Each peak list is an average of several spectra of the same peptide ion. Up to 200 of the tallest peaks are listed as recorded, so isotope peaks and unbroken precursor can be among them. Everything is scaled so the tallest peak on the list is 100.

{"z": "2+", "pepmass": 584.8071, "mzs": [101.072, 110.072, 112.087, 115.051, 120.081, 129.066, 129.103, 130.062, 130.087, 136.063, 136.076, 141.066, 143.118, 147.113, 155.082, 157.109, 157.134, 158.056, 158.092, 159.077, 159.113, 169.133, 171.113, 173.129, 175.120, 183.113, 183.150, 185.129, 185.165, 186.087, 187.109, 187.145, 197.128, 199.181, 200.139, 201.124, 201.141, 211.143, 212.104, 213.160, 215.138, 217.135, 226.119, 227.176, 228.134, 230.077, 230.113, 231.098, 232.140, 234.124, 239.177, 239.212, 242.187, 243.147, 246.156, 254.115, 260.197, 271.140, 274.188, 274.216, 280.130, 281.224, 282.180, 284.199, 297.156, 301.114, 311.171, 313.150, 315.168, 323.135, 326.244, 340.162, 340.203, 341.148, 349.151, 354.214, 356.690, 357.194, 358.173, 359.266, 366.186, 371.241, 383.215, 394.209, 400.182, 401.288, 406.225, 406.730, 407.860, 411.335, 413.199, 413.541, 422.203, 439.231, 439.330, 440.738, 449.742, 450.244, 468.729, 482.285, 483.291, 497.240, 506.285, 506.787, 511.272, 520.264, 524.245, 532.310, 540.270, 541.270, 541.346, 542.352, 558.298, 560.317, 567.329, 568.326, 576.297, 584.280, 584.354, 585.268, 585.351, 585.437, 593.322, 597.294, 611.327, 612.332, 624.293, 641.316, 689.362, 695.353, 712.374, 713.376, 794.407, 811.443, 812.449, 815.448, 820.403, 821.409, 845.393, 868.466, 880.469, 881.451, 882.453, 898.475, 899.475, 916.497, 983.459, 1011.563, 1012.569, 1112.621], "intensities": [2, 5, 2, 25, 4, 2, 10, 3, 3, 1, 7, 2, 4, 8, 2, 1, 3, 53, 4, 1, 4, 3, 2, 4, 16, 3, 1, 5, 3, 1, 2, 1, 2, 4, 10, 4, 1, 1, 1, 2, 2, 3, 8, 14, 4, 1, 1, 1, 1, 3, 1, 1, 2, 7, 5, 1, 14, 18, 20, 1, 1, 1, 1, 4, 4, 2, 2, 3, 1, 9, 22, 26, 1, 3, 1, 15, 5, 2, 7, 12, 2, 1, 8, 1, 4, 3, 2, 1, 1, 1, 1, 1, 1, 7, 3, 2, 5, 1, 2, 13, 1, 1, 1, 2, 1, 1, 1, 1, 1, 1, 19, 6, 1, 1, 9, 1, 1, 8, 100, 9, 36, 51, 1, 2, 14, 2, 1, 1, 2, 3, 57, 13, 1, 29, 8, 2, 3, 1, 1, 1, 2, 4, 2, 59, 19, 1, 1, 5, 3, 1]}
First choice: [+43.0058]-NISVTEVHAR (99%)
Elemental formula: C48H81N17O17 | Bonds covered: 9 of 9
Annotation: 898.475 y8, 712.374 y6, 158.056 b1, 811.443 y7, 340.162 b3-H2O, 899.475 y8 iso1, 271.140 b2, 175.120 y1, 611.327 y5, 713.376 y6 iso1, 482.285 y4, 383.215 y3, 812.449 y7 iso1, 358.173 b3, 243.147 a2, 439.231 b4-H2O, 110.072 imm H, 449.742 y8^2, 1011.563 y9, 356.690 y6^2, 246.156 y2, 201.124 internal IS, 159.113 internal SV-CO, 881.451 y8-NH3, 173.129 internal IS-CO, 158.092 y1-NH3, 695.353 y6-NH3, 341.148 b3-NH3, 1012.569 y9 iso1, 130.062 a1, 183.113 internal IS-H2O, 366.186 y3-NH3, 612.332 y5 iso1, 880.469 y8-H2O, 112.087 imm R-NH3, 882.453 y8-NH3 iso1, 357.194 y6^2 iso1, 440.738 y8-H2O^2, 406.225 y7^2, 187.109 internal SV, 450.244 y8^2 iso1, 157.109 y1-H2O, 506.285 y9^2, 483.291 y4 iso1, 406.730 y7^2 iso1, 576.297 precursor-NH3^2, 593.322 y5-H2O, 254.115 b2-NH3, 231.098 internal TE

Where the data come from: The specimen is from Escherichia coli. The fragments were produced by HCD.